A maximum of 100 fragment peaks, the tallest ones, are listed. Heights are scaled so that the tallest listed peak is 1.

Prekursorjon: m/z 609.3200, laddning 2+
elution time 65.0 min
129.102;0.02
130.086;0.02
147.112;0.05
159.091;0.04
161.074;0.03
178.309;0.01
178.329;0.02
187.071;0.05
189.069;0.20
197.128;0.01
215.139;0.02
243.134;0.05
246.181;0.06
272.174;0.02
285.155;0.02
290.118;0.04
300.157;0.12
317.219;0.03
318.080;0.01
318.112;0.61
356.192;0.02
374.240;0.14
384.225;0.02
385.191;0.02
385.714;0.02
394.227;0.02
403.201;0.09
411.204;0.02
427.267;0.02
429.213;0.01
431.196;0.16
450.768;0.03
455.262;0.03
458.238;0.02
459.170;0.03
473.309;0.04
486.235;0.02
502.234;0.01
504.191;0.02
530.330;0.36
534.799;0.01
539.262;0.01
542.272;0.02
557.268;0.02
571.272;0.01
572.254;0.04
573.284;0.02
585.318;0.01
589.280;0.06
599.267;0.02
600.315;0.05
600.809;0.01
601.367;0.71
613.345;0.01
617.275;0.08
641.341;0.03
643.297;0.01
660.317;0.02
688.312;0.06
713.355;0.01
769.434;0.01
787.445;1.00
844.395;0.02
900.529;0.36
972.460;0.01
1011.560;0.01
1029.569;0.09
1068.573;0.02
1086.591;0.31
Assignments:
147.11,y1
246.18,y2
317.22,y3
374.24,y4
473.31,y5
530.33,y6
601.37,y7
787.45,y8
394.23,y8^2
900.53,y9
450.77,y9^2
1029.57,y10
1086.59,y11
189.07,b2
318.11,b3
431.20,b4
617.28,b5
688.31,b6
844.40,b8
972.46,b10
129.10,y1-H2O
130.09,y1-NH3
385.71,y8-NH3^2
1011.56,y10-H2O
534.80,y11-H2O^2
599.27,b5-H2O
161.07,a2
290.12,a3
403.20,a4
589.28,a5
660.32,a6
600.32,precursor-H2O^2
600.81,precursor-NH3^2
187.07,int(GE)
215.14,int(EL-CO)
243.13,int(EL)
285.16,int(AGVG)
300.16,int(GEL)
411.20,int(ELW-H2O)
429.21,int(ELW)
486.24,int(GELW)
159.09,imm. W
Proposed peptide: MGELWAGVGAVK
Confidence: firm
Elemental formula: C55H88N14O15S
Explained intensity: 91%
Bond coverage: 11 of 11
Stretches of unproven order: none

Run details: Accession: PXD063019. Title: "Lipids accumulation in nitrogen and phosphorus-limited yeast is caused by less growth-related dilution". Species in the dataset: Yarrowia lipolytica and Rhodotorula toruloides. Experimental condition: strain: IFO0880; material: cells; method: label-free data-dependent acquisition, Orbitrap Fusion Lumos. enzyme=trypsin. Fragmented using HCD.